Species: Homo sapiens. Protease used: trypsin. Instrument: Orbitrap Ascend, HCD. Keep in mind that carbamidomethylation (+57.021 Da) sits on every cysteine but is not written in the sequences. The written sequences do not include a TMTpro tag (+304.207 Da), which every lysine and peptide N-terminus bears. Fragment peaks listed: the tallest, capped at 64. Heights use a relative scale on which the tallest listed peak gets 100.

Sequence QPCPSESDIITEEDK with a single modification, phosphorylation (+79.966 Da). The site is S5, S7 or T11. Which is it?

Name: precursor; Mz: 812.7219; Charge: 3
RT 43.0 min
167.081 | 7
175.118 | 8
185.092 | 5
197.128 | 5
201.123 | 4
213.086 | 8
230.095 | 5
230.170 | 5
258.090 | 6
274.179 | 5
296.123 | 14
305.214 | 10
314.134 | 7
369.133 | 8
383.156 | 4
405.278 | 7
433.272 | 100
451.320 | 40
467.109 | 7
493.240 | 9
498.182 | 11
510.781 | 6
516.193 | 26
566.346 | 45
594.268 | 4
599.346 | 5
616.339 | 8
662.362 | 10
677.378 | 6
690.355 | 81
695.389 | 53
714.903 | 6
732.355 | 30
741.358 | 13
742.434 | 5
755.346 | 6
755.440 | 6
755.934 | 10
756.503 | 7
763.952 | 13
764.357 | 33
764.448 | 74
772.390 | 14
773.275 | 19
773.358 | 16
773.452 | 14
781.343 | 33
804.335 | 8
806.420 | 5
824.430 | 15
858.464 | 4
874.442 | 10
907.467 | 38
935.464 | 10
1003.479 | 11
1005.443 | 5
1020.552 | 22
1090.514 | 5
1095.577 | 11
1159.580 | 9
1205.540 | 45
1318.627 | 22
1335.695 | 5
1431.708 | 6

The peptide is QPCPSESDIIT(ph)EEDK; the site is T11. Judged by b8 at 1205.540, b9 at 1318.627 and b10 at 1431.708, the fit is to T11 and not to S7. Looking at b6 at 1003.479, b8 at 1205.540 and b9 at 1318.627, the match is with T11, not with S5.

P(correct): 0.99
Fragment matches: 451.320 (y1); 566.346 (y2); 695.389 (y3); 824.430 (y4); 1005.443 (y5); 433.272 (b1); 690.355 (b3); 874.442 (b5); 1003.479 (b6); 1090.514 (b7); 1205.540 (b8); 1318.627 (b9); 1431.708 (b10); 677.378 (y3-H2O); 806.420 (y4-H2O); 907.467 (y5-H3PO4); 1020.552 (y6-H3PO4); 510.781 (y6-H3PO4 2+); 1335.695 (y9-H3PO4); 405.278 (a1); 662.362 (a3); 167.081 (int PS-H2O); 185.092 (int PS); 230.095 (int PC-CO); 258.090 (int PC); 296.123 (int PSE-H2O); 314.134 (int PSE); 516.193 (int PSESD); 305.214 (tag ion)